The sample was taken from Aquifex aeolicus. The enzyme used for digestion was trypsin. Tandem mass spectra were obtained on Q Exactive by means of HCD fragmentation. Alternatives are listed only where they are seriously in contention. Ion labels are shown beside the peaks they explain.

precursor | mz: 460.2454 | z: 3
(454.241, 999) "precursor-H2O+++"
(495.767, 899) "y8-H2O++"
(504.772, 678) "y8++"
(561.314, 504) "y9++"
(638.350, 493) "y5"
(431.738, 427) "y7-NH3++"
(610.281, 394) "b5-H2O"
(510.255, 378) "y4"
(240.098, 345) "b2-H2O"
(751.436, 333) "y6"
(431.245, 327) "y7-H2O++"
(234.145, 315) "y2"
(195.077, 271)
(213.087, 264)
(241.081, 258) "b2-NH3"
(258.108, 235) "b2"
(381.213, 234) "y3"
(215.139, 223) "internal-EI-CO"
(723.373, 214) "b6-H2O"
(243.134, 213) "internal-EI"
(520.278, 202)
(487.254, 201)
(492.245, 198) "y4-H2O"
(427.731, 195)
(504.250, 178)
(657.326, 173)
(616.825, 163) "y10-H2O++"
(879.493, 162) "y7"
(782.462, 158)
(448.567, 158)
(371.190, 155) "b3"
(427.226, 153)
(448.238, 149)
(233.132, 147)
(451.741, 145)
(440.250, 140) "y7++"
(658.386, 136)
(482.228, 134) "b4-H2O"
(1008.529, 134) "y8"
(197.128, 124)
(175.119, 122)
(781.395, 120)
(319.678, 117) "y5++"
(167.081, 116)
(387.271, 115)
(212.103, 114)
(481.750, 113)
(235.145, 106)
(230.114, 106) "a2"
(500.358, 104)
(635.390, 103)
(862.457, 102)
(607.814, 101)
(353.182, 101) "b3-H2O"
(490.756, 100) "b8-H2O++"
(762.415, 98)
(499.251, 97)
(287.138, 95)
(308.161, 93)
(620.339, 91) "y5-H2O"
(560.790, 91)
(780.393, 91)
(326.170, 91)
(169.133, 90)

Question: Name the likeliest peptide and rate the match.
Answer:
1. QEIEQIKEFSK	near certain, 99%

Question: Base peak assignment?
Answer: m/z 454.241 is identified as precursor-H2O+++, representing the whole peptide after loss of water.

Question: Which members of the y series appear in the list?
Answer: y2, y3, y4, y5, y6, y7, y8 and y9.

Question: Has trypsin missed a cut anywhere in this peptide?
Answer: Yes, 1: after K7.

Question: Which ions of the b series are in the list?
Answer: b2 and b3.